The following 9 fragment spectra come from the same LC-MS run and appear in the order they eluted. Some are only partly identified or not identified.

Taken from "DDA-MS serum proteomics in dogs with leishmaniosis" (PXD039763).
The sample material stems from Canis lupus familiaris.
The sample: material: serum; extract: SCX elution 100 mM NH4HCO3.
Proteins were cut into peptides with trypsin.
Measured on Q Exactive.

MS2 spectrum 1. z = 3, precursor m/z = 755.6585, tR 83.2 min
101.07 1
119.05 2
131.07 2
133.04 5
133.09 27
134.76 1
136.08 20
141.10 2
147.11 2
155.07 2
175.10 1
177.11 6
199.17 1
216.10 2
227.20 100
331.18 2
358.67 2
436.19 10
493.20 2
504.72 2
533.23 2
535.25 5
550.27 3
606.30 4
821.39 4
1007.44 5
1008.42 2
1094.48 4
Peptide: [Carbamidomethyl]-KYSNPSNC[Carbamidomethyl]YSGESQAVC[Carbamidomethyl]EK (likely, 70%); else something unlisted (long shot, 30%)
Labelled peaks: 101.07 imm(Q) | 133.04 imm(C(cam)) | 136.08 imm(Y) | 147.11 y1 | 175.10 b2^2+ | 331.18 b2-H2O | 358.67 b6-H2O^2+ | 436.19 y3 | 504.72 b8^2+ | 533.23 b4-NH3 | 535.25 y4 | 550.27 b4 | 606.30 y5 | 821.39 y7 | 1007.44 y9 | 1008.42 b8 | 1094.48 y10

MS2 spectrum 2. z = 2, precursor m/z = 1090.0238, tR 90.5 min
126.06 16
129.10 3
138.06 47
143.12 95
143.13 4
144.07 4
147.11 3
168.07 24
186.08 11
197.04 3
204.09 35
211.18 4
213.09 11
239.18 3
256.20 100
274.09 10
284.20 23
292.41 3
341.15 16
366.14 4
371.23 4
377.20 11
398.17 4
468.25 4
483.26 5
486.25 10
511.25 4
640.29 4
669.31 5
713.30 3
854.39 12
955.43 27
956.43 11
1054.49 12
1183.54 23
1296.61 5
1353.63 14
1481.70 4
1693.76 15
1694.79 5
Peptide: [Carbamidomethyl]-LLSDPDQGIEVTGQYETEK (likely, 70%); else something unlisted (long shot, 30%)
Labelled peaks: 129.10 y1-H2O | 143.12 a1 | 147.11 y1 | 213.09 int DP | 256.20 a2 | 284.20 b2 | 341.15 int PDQ | 371.23 b3 | 377.20 y3 | 398.17 int PDQG | 468.25 b4-H2O | 486.25 b4 | 511.25 int PDQGI | 640.29 int PDQGIE | 669.31 y5 | 854.39 y7 | 955.43 y8 | 1054.49 y9 | 1183.54 y10 | 1296.61 y11 | 1353.63 y12 | 1481.70 y13 | 1693.76 y15

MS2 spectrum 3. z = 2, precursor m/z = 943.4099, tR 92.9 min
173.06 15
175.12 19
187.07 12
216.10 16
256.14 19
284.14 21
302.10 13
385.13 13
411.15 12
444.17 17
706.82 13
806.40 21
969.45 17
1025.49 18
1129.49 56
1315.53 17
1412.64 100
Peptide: DGETAPWC[Carbamidomethyl]YTTNSEVR (very likely, 90%)
Labelled peaks: 173.06 b2 | 175.12 y1 | 187.07 int GE | 216.10 int TN | 256.14 int PW-CO | 284.14 int PW | 302.10 b3 | 385.13 b4-H2O | 444.17 int PWC[Carbamidomethyl] | 706.82 y11^2+ | 806.40 y7 | 969.45 y8 | 1129.49 y9 | 1412.64 y11

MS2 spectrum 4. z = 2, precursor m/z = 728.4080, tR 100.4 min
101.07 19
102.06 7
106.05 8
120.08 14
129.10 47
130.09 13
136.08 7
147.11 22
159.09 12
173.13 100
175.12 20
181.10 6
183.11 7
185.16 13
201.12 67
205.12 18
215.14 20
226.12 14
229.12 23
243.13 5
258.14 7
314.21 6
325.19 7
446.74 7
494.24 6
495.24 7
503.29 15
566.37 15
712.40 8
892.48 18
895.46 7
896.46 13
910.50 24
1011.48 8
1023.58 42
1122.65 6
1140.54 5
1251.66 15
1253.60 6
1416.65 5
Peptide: KAPQVSTPTLVEVS (very likely, 90%)
Labelled peaks: 101.07 imm(Q) | 102.06 imm(E) | 106.05 y1 | 183.11 b2-NH3 | 205.12 y2 | 314.21 int TLV | 325.19 int PQV | 446.74 b9-H2O^2+ | 503.29 b10-H2O^2+ | 712.40 b7 | 892.48 b9-H2O | 910.50 b9 | 1023.58 b10 | 1122.65 b11

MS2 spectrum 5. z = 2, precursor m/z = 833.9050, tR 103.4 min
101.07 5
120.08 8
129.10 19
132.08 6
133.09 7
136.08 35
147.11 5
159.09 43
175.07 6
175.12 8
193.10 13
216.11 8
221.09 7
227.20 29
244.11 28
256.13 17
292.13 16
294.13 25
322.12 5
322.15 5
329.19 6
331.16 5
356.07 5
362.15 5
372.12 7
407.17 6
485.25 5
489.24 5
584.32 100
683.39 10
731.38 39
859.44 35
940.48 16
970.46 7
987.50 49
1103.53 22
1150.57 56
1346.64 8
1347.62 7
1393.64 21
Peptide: SSVGWYQQFPGTGPR (near certain, 99%)
Labelled peaks: 101.07 imm(Q) | 120.08 imm(F) | 136.08 imm(Y) | 159.09 imm(W) | 175.07 b2 | 175.12 y1 | 216.11 int GW-CO | 244.11 int GW | 256.13 b3-H2O | 292.13 int YQ | 329.19 y3 | 331.16 b4 | 485.25 y9-H2O^2+ | 584.32 y6 | 731.38 y7 | 859.44 y8 | 987.50 y9 | 1150.57 y10

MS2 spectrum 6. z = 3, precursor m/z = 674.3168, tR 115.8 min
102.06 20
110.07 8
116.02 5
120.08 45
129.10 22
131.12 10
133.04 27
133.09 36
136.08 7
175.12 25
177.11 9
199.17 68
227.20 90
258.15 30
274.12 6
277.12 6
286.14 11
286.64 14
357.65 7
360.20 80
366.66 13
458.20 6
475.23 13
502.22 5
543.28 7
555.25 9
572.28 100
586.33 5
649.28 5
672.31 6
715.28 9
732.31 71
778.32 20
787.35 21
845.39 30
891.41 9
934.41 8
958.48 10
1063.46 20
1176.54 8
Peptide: [Carbamidomethyl]-DLKEEDFELLC[Carbamidomethyl]PDGQR (toss-up, 50%); else D[Carbamidomethyl]LKEEDFELLC[Carbamidomethyl]PDGQR (long shot, 20%); else something unlisted (long shot, 30%)
Labelled peaks (best match): 102.06 imm(E) | 120.08 imm(F) | 133.04 imm(C(cam)) | 175.12 y1 | 258.15 a2 | 274.12 int LC[Carbamidomethyl] | 277.12 int FE | 286.14 b2 | 286.64 y5^2+ | 357.65 y6-H2O^2+ | 360.20 y3 | 366.66 y6^2+ | 458.20 y4-NH3 | 475.23 y4 | 502.22 int KEED | 543.28 b4 | 555.25 y5-NH3 | 572.28 y5 | 715.28 y6-NH3 | 732.31 y6 | 787.35 b6 | 845.39 y7 | 934.41 b7 | 958.48 y8 | 1063.46 b8 | 1176.54 b9

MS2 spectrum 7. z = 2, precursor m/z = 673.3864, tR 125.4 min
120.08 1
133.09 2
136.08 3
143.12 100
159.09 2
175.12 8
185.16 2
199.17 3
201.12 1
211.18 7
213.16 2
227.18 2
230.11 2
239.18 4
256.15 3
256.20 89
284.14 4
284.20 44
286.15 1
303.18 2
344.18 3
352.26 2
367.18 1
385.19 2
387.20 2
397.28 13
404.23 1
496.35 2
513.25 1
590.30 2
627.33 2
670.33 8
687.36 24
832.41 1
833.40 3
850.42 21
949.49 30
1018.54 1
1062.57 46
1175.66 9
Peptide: [Carbamidomethyl]-LLIVYPWTQR (very likely, 85%); else something unlisted (long shot, 15%)
Labelled peaks: 136.08 imm(Y) | 143.12 a1 | 159.09 imm(W) | 175.12 y1 | 185.16 int IV-CO | 213.16 int IV | 227.18 int LI | 230.11 int TQ | 256.20 a2 | 284.14 int PW | 284.20 b2 | 286.15 y2-NH3 | 303.18 y2 | 344.18 y5^2+ | 367.18 int PWT-H2O | 385.19 int PWT | 387.20 y3-NH3 | 397.28 b3 | 404.23 y3 | 496.35 b4 | 590.30 y4 | 670.33 y5-NH3 | 687.36 y5 | 832.41 y6-H2O | 833.40 y6-NH3 | 850.42 y6 | 949.49 y7 | 1062.57 y8 | 1175.66 y9

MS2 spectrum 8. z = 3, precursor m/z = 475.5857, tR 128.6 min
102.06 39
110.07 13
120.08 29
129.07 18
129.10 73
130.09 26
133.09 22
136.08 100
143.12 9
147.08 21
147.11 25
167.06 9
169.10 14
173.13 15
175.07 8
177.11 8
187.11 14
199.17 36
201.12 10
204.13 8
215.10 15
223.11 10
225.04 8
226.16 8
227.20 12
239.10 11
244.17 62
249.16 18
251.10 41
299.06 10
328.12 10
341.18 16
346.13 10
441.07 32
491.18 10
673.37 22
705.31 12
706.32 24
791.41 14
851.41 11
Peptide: SSYLSLTPDKWK (toss-up, 50%); else something unlisted (toss-up, 50%)
Labelled peaks: 129.10 y1-H2O | 130.09 y1-NH3 | 136.08 imm(Y) | 147.08 a2 | 147.11 y1 | 175.07 b2 | 341.18 int PDK | 673.37 y5

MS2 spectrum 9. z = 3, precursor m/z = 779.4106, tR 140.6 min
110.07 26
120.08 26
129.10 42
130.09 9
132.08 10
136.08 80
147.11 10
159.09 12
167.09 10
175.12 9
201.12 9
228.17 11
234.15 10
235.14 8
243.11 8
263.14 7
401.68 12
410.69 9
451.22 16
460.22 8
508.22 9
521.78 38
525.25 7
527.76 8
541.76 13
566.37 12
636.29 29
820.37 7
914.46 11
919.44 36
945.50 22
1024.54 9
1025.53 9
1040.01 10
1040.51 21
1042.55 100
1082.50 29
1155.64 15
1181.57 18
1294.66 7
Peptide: [Carbamidomethyl]-AC[Carbamidomethyl]PNVLTPDRIPRFC[Carbamidomethyl]IPPR (long shot, 30%); else something unlisted (likely, 70%)
Labelled peaks: 120.08 imm(F) | 175.12 y1 | 521.78 y8^2+ | 919.44 b15-NH3^2+ | 945.50 y7 | 1024.54 y17^2+ | 1025.53 y8-NH3 | 1042.55 y8 | 1155.64 y9 | 1181.57 b10 | 1294.66 b11